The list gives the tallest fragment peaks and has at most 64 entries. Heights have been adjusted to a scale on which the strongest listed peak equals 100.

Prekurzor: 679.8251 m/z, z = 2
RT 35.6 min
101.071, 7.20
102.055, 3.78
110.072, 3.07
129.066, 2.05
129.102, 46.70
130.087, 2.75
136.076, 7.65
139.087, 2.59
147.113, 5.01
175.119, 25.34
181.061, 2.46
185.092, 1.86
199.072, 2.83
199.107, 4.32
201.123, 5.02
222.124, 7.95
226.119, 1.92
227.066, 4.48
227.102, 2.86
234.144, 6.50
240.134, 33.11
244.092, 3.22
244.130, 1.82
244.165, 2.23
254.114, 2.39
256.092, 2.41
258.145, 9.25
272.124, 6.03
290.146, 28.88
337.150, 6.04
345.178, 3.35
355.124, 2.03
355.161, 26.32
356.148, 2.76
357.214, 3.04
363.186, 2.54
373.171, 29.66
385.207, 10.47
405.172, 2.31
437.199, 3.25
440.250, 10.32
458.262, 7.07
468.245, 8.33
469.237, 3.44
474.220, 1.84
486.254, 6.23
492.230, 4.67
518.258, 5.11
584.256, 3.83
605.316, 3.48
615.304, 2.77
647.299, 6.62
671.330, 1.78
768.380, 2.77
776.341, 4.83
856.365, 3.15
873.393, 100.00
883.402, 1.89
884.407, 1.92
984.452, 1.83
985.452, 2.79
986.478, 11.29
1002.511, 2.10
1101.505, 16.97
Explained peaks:
  175.119 y1 +R
  290.146 y2 +D
  405.172 y3 +D
  518.258 y4 +L
  647.299 y5 +E
  776.341 y6 +E
  873.393 y7 +P
  437.199 y7++
  986.478 y8 +I
  1101.505 y9 +D
  615.304 y10++ +K
  258.145 b2 +EK
  373.171 b3 +D
  486.254 b4 +I
  856.365 y7-NH3
  240.134 b2-H2O
  355.161 b3-H2O
  356.148 b3-NH3
  468.245 b4-H2O
  584.256 b10-NH3++
  102.055 a1
  345.178 a3
  458.262 a4
  199.107 internal-PE-CO
  227.102 internal-PE
  244.130 internal-KD
  357.214 internal-KDI
Plausible peptides:
1) EKDIPEELDDR [0.99]
Mods: none | Molecular formula: C56H91N15O24 | Theoretical neutral mass: 1357.6361 Da | Precursor error: -0.4 ppm | Matched intensity: 66% | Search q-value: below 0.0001 | Protein match: Pre-mRNA-splicing factor Slu7 (Slu7, Q9VAQ7) | Observed mass: 1357.636 Da

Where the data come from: The biological material was derived from Drosophila melanogaster. Digestion enzyme: trypsin. Setup: Q Exactive, HCD.